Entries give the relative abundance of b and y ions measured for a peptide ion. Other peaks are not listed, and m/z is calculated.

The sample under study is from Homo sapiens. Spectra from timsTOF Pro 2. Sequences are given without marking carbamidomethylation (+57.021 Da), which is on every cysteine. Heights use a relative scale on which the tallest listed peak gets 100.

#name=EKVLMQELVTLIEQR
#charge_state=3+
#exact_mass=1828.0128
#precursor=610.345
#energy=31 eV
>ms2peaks
[432.220,42] "y3"
[470.297,23] "b4"
[545.304,100] "y4"
[658.388,28] "y5"
[729.396,36] "b6"
[759.436,54] "y6"
[858.439,27] "b7"
[858.504,80] "y7"
[971.588,12] "y8"
[1070.591,11] "b9"
[1100.631,11] "y9"

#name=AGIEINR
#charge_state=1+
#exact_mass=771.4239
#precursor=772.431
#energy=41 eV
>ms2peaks
[289.162,15] "y2"
[371.193,55] "b4"
[402.246,72] "y3"
[484.277,30] "b5"
[531.289,100] "y4"

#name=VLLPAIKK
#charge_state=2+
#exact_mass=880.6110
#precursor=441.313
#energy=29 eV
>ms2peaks
[275.208,74] "y2"
[388.292,21] "y3"
[459.329,44] "y4"
[494.334,18] "b5"
[556.382,86] "y5"
[669.466,100] "y6"
[782.550,39] "y7"

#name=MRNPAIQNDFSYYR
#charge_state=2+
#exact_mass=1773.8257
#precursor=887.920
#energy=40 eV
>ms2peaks
[288.149,100] "b2"
[402.192,46] "b3"
[570.282,30] "b5"
[683.366,63] "b6"
[735.346,75] "y5"
[925.467,87] "b8"
[964.416,15] "y7"
[1040.494,60] "b9"
[1092.474,64] "y8"
[1373.648,16] "y11"
[1437.658,82] "b12"
[1487.691,79] "y12"
[1600.721,37] "b13"

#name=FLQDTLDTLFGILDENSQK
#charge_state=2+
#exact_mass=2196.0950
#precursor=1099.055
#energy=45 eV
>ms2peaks
[362.203,54] "y3"
[605.293,98] "b5"
[718.377,46] "b6"
[833.404,48] "b7"
[934.452,30] "b8"
[1003.505,48] "y9"
[1047.536,52] "b9"
[1194.604,26] "b10"
[1364.710,24] "y12"
[1479.733,100] "y13"

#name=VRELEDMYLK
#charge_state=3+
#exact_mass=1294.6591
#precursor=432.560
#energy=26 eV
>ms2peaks
[260.197,78] "y2"
[385.219,90] "b3"
[423.260,84] "y3"
[498.303,78] "b4"
[554.301,16] "y4"
[627.346,100] "b5"
[669.328,81] "y5"
[742.373,97] "b6"

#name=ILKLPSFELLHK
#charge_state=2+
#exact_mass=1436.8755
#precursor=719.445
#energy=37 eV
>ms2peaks
[284.172,24] "y2"
[355.270,72] "b3"
[397.256,11] "y3"
[468.354,91] "b4"
[510.340,52] "y4"
[799.508,11] "b7"
[970.536,100] "y8"
[1083.620,27] "y9"
[1211.715,38] "y10"

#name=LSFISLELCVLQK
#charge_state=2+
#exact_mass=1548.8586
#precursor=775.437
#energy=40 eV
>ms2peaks
[348.192,36] "b3"
[388.255,23] "y3"
[461.276,35] "b4"
[487.324,52] "y4"
[548.308,41] "b5"
[647.354,69] "y5"
[661.392,24] "b6"
[760.439,56] "y6"
[790.435,21] "b7"
[889.481,100] "y7"
[1002.565,17] "y8"
[1089.597,64] "y9"
[1202.681,52] "y10"
[1349.750,44] "y11"

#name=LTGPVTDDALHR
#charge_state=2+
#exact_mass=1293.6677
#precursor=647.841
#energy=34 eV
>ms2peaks
[312.178,10] "y2"
[369.213,12] "b4"
[425.262,20] "y3"
[496.299,65] "y4"
[611.326,84] "y5"
[726.353,100] "y6"
[827.401,87] "y7"
[926.469,51] "y8"
[1023.522,51] "y9"
[1080.543,50] "y10"
[1181.591,12] "y11"

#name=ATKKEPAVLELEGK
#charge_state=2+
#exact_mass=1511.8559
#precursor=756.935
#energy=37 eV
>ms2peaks
[333.177,20] "y3"
[429.282,78] "b4"
[446.261,98] "y4"
[558.325,100] "b5"
[575.304,78] "y5"
[688.388,52] "y6"
[955.546,40] "y9"
[1084.589,20] "y10"
[1180.694,46] "b11"
[1212.683,70] "y11"
[1309.736,58] "b12"

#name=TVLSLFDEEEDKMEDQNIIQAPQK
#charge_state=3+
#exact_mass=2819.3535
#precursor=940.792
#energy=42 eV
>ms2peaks
[201.123,100] "b2"
[314.207,33] "b3"
[372.224,42] "y3"
[401.239,23] "b4"
[443.261,47] "y4"
[514.324,19] "b5"
[571.320,67] "y5"
[661.392,22] "b6"
[684.404,28] "y6"
[769.358,53] "b13^2"
[797.488,9] "y7"
[891.393,32] "b15^2"
[893.936,41] "y15^2"
[911.531,8] "y8"
[955.422,53] "b16^2"
[1012.444,62] "b17^2"
[1022.978,21] "y17^2"
[1039.589,10] "y9"
[1080.492,56] "y18^2"
[1154.026,45] "y19^2"
[1154.616,9] "y10"
[1163.547,8] "b10"
[1210.568,8] "y20^2"
[1225.076,17] "b21^2"
[1254.084,19] "y21^2"
[1273.602,8] "b22^2"
[1283.659,41] "y11"
[1310.626,33] "y22^2"
[1537.709,11] "b13"

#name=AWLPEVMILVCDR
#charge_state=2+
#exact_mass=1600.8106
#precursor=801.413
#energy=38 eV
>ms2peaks
[258.124,22] "b2"
[371.208,100] "b3"
[450.177,25] "y3"
[468.261,10] "b4"
[549.245,69] "y4"
[662.329,57] "y5"
[775.413,27] "y6"
[906.454,58] "y7"
[1005.522,24] "y8"
[1134.565,25] "y9"
[1231.617,12] "y10"